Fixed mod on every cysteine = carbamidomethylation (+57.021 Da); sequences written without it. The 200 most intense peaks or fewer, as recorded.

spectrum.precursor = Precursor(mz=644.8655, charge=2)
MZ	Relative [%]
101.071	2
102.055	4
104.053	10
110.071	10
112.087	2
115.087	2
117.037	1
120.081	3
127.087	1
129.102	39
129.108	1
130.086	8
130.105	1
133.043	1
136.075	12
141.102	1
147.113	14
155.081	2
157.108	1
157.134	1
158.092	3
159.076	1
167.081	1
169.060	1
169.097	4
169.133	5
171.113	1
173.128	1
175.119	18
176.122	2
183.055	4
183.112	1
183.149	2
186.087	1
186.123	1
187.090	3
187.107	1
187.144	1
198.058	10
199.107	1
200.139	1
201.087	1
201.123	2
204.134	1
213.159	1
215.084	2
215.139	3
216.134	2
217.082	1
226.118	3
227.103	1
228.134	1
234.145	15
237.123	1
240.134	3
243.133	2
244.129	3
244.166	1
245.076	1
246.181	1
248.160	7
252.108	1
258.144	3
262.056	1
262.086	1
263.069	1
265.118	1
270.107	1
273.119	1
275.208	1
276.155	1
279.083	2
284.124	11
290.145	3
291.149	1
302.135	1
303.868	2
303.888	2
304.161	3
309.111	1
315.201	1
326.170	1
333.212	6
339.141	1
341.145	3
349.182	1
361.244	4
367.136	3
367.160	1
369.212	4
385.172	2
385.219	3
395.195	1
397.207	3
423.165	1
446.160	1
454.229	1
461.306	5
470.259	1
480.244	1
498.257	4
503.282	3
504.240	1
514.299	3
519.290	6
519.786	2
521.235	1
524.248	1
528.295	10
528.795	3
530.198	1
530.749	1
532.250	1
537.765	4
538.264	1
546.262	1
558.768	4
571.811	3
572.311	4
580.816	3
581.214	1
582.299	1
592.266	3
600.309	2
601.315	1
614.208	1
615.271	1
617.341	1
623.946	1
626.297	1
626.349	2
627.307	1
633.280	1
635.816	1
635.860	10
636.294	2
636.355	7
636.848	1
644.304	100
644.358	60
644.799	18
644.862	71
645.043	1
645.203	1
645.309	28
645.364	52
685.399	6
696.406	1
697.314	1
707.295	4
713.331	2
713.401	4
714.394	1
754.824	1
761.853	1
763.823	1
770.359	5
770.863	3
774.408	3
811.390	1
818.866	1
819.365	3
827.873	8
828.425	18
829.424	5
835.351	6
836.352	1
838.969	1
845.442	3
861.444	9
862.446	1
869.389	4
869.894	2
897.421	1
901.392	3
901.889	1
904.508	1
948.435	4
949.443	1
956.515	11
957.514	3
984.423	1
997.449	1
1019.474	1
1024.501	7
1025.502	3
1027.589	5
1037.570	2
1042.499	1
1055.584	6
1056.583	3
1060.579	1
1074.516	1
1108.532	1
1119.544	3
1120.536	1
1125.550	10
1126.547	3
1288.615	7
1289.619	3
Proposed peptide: RIDTNLN(+0.98)KVSK
P(correct): 99%
Molecular formula: C54H97N17O19
Monoisotopic mass: 1287.7147 Da
Precursor error: +1.4 ppm
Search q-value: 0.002
From protein: Succinate dehydrogenase [ubiquinone] iron-sulfur subunit, mitochondrial (SDHB, P21912)
Location: 116-126
Species: Homo sapiens
Stretches of unproven order: R1-D3, T4-N5, L6-N7
Peak assignments: 112.087 = imm R-17 | 129.102 = y1-18 | 130.086 = y1-17 | 130.105 = y1-18 isotope | 147.113 = y1 | 216.134 = y2-18 | 234.145 = y2 | 315.201 = y3-18 | 333.212 = y3 | 385.219 = b3 | 461.306 = y4 | 519.290 = b9-18^2 | 528.295 = b9^2 | 528.795 = b9^2 isotope | 571.811 = b10^2 | 572.311 = a5 | 582.299 = b5-18 | 600.309 = b5 | 601.315 = b5 isotope | 635.860 = parent-18^2 | 644.862 = parent^2 | 811.390 = b7-17 | 828.425 = b7 | 829.424 = b7 isotope | 904.508 = y8 | 956.515 = b8 | 957.514 = b8 isotope | 1027.589 = a9 | 1037.570 = b9-18 | 1055.584 = b9 | 1056.583 = b9 isotope

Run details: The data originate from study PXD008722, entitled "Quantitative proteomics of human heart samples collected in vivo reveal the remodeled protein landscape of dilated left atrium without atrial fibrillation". The sample originates from Homo sapiens. Sample conditions: material: right atrium biopsy; clinical group: mitral valve regurgitation; fraction: 4. For digestion, trypsin was used. The instrument in this experiment was Q Exactive; ions were fragmented by HCD.